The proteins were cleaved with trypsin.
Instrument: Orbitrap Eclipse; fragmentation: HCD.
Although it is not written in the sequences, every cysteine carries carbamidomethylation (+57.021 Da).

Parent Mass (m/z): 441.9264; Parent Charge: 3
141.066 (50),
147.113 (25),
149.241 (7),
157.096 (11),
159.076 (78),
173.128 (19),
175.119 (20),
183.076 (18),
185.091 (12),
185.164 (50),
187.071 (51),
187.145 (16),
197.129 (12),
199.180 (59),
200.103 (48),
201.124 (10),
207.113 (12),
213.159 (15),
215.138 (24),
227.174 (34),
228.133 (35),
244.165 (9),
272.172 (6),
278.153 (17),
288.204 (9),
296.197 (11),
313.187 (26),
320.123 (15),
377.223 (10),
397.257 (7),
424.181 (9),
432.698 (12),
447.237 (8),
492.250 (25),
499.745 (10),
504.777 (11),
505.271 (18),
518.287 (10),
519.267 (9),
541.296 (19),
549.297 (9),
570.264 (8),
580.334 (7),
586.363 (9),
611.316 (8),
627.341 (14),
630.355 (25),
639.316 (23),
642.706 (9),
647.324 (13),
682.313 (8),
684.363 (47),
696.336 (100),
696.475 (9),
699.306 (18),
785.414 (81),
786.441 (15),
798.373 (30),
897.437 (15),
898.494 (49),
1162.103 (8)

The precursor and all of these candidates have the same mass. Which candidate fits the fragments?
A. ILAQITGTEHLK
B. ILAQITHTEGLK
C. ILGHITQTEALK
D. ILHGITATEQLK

Candidate A. The b and y ions that match come to 8 for A, 6 for B, 3 for C and 3 for D.

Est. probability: 0.99
Peak assignments: {"785.414": "y7", "199.180": "a2", "898.494": "y8", "684.363": "y6", "227.174": "b2", "313.187": "internal LAQ", "147.113": "y1", "505.271": "y9-NH3^2", "627.341": "y5", "504.777": "y9-H2O^2", "549.297": "y10^2", "397.257": "y3", "580.334": "b11-H2O^2"}